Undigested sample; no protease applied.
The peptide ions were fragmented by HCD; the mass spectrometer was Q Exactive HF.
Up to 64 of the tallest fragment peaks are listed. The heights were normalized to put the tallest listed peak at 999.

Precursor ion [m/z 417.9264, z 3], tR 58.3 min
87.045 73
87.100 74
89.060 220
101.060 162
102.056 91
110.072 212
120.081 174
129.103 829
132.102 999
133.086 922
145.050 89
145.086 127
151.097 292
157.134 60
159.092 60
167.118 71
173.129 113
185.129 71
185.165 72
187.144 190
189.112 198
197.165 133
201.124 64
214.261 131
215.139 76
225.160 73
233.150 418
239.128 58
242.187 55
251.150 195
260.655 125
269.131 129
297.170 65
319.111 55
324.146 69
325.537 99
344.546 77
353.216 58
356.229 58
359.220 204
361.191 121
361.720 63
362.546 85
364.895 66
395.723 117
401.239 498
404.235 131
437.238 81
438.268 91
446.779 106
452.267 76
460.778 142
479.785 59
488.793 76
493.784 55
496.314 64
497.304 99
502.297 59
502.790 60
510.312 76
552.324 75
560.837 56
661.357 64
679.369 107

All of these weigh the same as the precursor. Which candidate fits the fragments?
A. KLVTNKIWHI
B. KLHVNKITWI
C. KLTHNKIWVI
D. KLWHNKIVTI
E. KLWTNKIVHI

Which one? D, KLWHNKIVTI. The counts of b and y ions that match are 3 for A, 3 for B, 4 for C, 8 for D and 3 for E.

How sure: 99%
Peak labels: 132.102 y1, 233.150 y2, 110.072 imm. H, 460.778 b7++, 404.235 b6++, 395.723 b6-NH3++, 679.369 b5, 215.139 y2-H2O, 452.267 b7-NH3++, 510.312 b8++, 552.324 b9-NH3++, 225.160 b2-NH3, 661.357 b5-H2O, 159.092 imm. W, 356.229 internal-NKI, 560.837 b9++, 242.187 b2